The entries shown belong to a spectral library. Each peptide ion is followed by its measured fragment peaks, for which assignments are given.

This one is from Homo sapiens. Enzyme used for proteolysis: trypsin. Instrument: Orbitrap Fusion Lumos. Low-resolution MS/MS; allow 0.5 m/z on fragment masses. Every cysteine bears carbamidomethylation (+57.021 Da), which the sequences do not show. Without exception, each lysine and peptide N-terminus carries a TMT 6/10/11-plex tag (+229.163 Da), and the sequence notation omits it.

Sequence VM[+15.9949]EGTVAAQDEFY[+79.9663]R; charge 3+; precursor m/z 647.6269
373.39   10
409.06   10
418.10   20 <y2>
423.08   54
431.92   32 <b6^2>
467.45   100 <b7^2>
469.49   18
503.04   51 <b8^2>
504.95   24 <y7^2>
532.04   9
540.52   31 <y8^2>
558.10   8
565.27   18 <y3>
598.61   14
628.05   7
629.10   7
630.09   35
636.02   20
637.88   16
639.05   22
676.23   10 <y4-H2O>
689.49   7
694.27   10 <y4>
745.45   11 <b5-H2O>
763.38   14 <b5>
809.31   40 <y5>
810.27   24 <y5 13C>
862.55   29 <b6>
863.49   15 <b6 13C>
920.39   17 <y6-NH3>
921.42   7 <y6-NH3 13C>
933.44   19 <b7>
934.59   13 <b7 13C>
937.34   8 <y6>
938.36   8
1004.45   9 <b8>
1005.61   9
1008.36   18 <y7>
1009.39   9 <y7 13C>
1079.40   7 <y8>
Assignment confidence: confident

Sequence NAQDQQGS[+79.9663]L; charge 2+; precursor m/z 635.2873
212.39   3
258.18   25 <y3-H3PO4>
299.23   2 <y2>
323.19   3
344.16   3 <b1>
356.17   6 <y3>
368.19   4
369.20   8
376.27   3
386.21   13 <y4-H3PO4>
415.26   6 <b2>
433.35   50
444.17   3
449.12   3
457.97   11
484.16   12 <y4>
486.54   12
520.81   43
537.68   36
543.33   29 <b3>
554.77   13
563.37   26
569.97   22
577.61   100
602.74   52
617.16   27
626.24   37 <precursor-H2O^2>
631.39   6
658.39   21 <b4>
670.34   3
718.81   4
719.50   5
727.30   12 <y6>
739.24   3
786.46   40 <b5>
855.34   2 <y7>
914.41   41 <b6>
915.38   3 <b6 13C>
971.63   6 <b7>
1040.49   3 <b8-H3PO4>
Assignment confidence: confident

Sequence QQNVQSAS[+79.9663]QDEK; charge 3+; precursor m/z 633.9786
300.75   17 <b3^2>
336.38   14
350.20   36
374.94   14 <y4^2>
376.29   82 <y1>
409.35   34
414.29   19 <b5^2>
436.22   19
444.86   54 <y6-H3PO4^2>
448.96   48 <b6-H2O^2>
458.02   48 <b6^2>
479.55   26
484.45   94 <b7-H2O^2>
488.35   52 <y7-H3PO4^2 or y2-NH3>
505.36   79 <y2>
528.24   38
537.45   68 <y7^2>
543.77   27
583.46   26
589.72   87
591.88   29 <b9-H3PO4^2>
592.77   25
615.93   34
620.42   99 <y3>
622.39   25
640.79   14 <b9^2>
649.46   42 <b10-H3PO4^2>
698.37   20 <b10^2>
699.38   71 <b4>
700.44   20 <b4 13C>
714.17   34 <b11-H3PO4^2>
762.97   17 <b11^2 or y11-H2O^2>
817.75   16
827.54   100 <b5>
828.51   22 <b5 13C>
888.46   14 <y6-H3PO4>
914.48   39 <b6>
915.52   26
975.53   27 <y7-H3PO4>
985.58   36 <b7>
Assignment confidence: fairly confident
Other contenders: QQNVQS[+79.9663]ASQDEK [doubtful]